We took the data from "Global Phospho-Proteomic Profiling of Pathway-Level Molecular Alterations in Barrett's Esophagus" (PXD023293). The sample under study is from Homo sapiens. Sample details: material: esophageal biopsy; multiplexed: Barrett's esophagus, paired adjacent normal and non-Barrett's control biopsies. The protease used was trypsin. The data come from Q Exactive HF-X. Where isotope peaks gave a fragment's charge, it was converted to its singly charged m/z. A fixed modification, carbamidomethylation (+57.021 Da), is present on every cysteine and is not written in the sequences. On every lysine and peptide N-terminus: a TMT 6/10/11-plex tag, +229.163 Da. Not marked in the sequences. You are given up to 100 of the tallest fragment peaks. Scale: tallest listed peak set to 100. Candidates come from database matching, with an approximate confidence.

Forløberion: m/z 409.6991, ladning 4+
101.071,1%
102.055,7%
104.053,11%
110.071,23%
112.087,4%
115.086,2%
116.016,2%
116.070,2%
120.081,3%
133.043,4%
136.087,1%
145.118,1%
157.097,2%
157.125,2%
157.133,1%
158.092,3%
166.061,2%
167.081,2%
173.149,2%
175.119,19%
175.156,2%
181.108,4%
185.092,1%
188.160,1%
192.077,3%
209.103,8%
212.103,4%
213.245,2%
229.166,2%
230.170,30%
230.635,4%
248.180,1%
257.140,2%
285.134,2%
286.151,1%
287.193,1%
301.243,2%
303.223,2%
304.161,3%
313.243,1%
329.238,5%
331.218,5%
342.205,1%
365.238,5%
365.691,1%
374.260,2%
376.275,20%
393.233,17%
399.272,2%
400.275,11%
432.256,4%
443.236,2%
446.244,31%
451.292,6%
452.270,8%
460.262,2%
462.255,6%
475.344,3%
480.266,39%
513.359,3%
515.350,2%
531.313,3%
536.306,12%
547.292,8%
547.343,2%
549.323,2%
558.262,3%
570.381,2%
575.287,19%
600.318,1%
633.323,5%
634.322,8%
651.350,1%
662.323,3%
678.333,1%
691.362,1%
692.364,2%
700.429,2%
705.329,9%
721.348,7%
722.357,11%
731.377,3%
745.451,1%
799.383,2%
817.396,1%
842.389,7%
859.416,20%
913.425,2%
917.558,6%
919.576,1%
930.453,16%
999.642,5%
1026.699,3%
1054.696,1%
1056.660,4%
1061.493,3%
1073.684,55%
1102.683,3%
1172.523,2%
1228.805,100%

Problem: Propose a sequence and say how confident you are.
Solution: {"TDEMAHFDRER": "99%"}

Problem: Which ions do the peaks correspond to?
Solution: 175.12 y1, 304.16 y2, 460.26 y3, 230.64 y3++, 722.36 y5, 859.42 y6, 930.45 y7, 331.22 b1, 446.24 b2, 575.29 b3, 1061.49 b7, 158.09 y1-NH3, 286.15 y2-H2O, 443.24 y3-NH3, 558.26 y4-NH3, 705.33 y5-NH3, 842.39 y6-NH3, 913.43 y7-NH3, 1172.52 y9-H2O, 303.22 a1, 547.29 a3, 102.06 imm(E), 104.05 imm(M), 110.07 imm(H), 112.09 imm(R-NH3), 120.08 imm(F), 230.17 whole tag